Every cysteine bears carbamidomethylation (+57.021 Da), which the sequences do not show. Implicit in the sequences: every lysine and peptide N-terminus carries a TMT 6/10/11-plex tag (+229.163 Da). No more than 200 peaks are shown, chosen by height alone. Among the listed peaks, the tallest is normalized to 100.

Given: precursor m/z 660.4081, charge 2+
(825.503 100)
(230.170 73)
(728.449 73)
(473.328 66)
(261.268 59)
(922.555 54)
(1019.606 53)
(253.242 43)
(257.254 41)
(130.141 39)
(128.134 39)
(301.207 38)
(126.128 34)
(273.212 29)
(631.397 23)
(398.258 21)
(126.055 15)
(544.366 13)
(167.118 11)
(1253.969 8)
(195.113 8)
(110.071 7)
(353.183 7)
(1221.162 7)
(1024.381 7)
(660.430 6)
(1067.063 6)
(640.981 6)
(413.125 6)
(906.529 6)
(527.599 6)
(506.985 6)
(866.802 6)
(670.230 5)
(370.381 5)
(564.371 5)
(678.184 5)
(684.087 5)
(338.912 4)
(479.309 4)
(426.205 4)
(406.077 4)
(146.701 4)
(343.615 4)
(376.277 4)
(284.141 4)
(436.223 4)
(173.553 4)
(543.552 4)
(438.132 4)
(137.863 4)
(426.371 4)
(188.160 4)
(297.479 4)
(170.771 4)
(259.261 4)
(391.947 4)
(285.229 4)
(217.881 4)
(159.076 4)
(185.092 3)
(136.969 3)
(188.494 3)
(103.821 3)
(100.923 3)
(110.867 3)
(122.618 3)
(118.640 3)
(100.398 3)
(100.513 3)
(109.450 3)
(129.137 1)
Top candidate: APPPPSAPK
Match confidence: almost certain
Calculated mass: 1318.8015 Da; Error: +0.1 ppm; Backbone bonds with an ion: 8 of 8; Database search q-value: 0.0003; Species: Mytilus galloprovincialis; Measured neutral mass: 1318.802 Da; Stretches of unproven order: none
Assigned peaks:
reporter: 126.128
reporter: 128.134
reporter: 129.137
reporter: 130.141
int(SA): 159.076
int(PP-CO): 167.118
int(PS): 185.092
int(PP): 195.113
whole tag: 230.170
a1: 273.212
b1: 301.207
int(PPSA): 353.183
y1: 376.277
b2: 398.258
y2: 473.328
y3: 544.366
y4: 631.397
y5: 728.449
y6: 825.503
y7: 922.555
y8: 1019.606

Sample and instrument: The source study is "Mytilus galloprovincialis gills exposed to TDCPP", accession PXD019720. Organism: Mytilus galloprovincialis. Recorded for this sample: run type: fraction series; material: gills; mixed conditions: control, solvent control (acetone) and TDCPP 10 µg/L at 7 and 28 days; extract: high pH reversed-phase peptide fraction; fraction: fraction 5. Cleaved with trypsin. Instrument for these spectra: LTQ Orbitrap Elite.